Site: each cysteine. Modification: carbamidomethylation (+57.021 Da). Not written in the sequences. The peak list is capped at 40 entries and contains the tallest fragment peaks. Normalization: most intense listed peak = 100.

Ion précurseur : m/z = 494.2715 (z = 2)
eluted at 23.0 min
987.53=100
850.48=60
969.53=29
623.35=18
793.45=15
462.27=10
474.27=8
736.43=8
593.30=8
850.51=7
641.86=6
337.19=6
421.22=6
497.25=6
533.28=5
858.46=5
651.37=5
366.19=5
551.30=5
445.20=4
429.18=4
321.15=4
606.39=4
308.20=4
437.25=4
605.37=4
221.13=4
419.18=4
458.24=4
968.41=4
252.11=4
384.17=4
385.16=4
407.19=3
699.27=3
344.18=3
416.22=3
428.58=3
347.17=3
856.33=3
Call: HGGISVVYR
Match confidence: 50%
Could also be: HGGLSVVYR, probability 50%
The I/L forms fit the peaks equally well.
Fragment annotation, taking the likeliest candidate:
m/z 437.25: y3
m/z 623.35: y5
m/z 736.43: y6
m/z 793.45: y7
m/z 850.48: y8
m/z 252.11: b3
m/z 551.30: b6
m/z 321.15: y2-NH3
m/z 533.28: b6-H2O
m/z 987.53: parent

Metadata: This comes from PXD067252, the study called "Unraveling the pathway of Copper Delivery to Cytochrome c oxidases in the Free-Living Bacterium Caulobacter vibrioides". Biological source: Caulobacter vibrioides NA1000. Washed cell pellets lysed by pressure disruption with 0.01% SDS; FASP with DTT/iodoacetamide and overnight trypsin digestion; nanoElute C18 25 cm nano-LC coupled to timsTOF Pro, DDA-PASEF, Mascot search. Digest: trypsin. Instrument of acquisition: timsTOF Pro.